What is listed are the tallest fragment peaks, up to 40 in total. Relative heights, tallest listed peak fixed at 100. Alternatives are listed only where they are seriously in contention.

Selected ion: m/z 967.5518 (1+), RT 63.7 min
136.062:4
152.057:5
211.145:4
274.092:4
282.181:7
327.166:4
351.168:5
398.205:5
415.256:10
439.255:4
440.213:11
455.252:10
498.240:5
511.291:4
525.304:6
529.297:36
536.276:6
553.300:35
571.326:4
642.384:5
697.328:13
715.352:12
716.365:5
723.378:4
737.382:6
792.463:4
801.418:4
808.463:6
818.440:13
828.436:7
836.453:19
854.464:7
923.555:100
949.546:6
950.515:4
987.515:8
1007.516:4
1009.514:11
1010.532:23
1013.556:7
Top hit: LPLDNPSVL
Posterior probability: 0.99
Theoretical neutral mass: 966.5386 Da
Precursor mass error: +6.1 ppm
Bonds covered: 6 of 8
Protein match: Nonsense-mediated mRNA decay factor SMG5 (SMG5, Q9UPR3)
Protein positions: 976-984
Organism: Homo sapiens
Measured neutral mass: 966.545 Da
Residues whose order the peaks leave open: L3-D4, P6-S7
What each peak is: b2 = 211.145 | int(NPSV) = 398.205 | y4 = 415.256 | b4 = 439.255 | int(PLDN) = 440.213 | y5-18 = 511.291 | a5 = 525.304 | y5 = 529.297 | b5-17 = 536.276 | b5 = 553.300 | b7 = 737.382 | a8 = 808.463 | b8-18 = 818.440 | b8 = 836.453 | y8 = 854.464 | prec-18 = 949.546 | prec-17 = 950.515

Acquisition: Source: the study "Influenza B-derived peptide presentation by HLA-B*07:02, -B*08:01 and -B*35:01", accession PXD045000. Sampled organism(s): Homo sapiens. Experimental condition: strain: C1R.B*35:01; material: B-lymphoblastoid cells; genotype: transfected with HLA-B*35:01; treatment: uninfected; extract: HLA class I peptides immunopurified with W6/32 antibody; fraction: pool 3. Protease digestion: not performed. Instrument of acquisition: Q Exactive.